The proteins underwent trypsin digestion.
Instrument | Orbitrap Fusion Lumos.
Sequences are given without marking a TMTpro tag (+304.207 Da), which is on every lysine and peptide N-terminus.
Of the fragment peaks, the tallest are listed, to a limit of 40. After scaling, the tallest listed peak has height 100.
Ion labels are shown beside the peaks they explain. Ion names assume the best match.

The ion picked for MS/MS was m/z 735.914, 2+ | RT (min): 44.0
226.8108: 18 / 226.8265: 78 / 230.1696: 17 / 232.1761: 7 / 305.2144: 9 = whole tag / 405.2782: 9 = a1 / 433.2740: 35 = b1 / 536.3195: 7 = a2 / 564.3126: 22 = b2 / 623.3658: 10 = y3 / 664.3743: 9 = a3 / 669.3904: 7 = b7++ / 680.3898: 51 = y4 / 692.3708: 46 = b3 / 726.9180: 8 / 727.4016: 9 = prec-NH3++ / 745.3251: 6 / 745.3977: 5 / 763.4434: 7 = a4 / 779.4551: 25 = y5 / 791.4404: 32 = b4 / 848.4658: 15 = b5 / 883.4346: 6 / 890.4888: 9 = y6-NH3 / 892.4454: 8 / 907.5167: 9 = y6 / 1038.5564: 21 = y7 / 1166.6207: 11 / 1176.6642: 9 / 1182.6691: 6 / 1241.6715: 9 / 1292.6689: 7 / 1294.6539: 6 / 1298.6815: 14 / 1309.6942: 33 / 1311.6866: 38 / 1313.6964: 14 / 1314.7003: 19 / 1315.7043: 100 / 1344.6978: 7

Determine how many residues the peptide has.
It has 8 residues.

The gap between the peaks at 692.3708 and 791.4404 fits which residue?
Here the gap is 99.0696, a match for valine (V) with its residue mass of 99.0684.

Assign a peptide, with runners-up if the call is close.
QMQVGGKD - near certain

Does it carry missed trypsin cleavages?
Cleavage was missed after K7, for a total of 1.

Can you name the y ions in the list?
y3, y4, y5, y6 and y7.

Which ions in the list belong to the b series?
b1, b2, b3, b4, b5 and b7.